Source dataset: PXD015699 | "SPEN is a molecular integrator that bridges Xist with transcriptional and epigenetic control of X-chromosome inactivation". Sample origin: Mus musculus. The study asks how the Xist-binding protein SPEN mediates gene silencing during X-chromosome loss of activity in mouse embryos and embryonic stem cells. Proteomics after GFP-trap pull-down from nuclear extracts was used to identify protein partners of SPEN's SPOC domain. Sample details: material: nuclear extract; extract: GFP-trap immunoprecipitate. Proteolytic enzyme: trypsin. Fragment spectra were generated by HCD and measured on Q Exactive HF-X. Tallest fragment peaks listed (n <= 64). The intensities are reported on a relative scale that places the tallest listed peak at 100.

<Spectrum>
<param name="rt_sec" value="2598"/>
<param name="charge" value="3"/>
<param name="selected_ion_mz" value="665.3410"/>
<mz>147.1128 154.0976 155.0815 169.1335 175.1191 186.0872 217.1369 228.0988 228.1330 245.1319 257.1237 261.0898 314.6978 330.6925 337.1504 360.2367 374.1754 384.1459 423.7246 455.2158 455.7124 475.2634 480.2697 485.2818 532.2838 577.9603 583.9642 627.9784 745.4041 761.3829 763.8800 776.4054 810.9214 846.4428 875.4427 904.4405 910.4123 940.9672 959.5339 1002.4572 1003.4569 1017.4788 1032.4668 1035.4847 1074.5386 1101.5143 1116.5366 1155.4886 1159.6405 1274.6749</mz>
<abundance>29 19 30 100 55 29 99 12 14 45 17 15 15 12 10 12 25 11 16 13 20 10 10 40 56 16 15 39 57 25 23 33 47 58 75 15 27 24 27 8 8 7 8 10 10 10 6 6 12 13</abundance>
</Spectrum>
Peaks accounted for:
* 175.1191 = y1
* 475.2634 = y4
* 532.2838 = y5
* 330.6925 = y6++
* 846.4428 = y8
* 423.7246 = y8++
* 959.5339 = y9
* 480.2697 = y9++
* 1159.6405 = y11
* 1274.6749 = y12
* 745.4041 = y14++
* 810.9214 = y15++
* 875.4427 = y16++
* 583.9642 = y16+++
* 940.9672 = y17++
* 245.1319 = b2
* 374.1754 = b3
* 1035.4847 = b9
* 1017.4788 = b9-H2O
* 217.1369 = a2
* 186.0872 = internal GQ
* 261.0898 = internal ME
What it could be:
- LMEMSKDSLLGEKGQTAR | 99%
Chemical formula: C82H144N24O29S2; Monoisotopic mass: 1992.9972 Da; Error: +2.0 ppm; Bonds covered: 12 of 17; Taxon: Mus musculus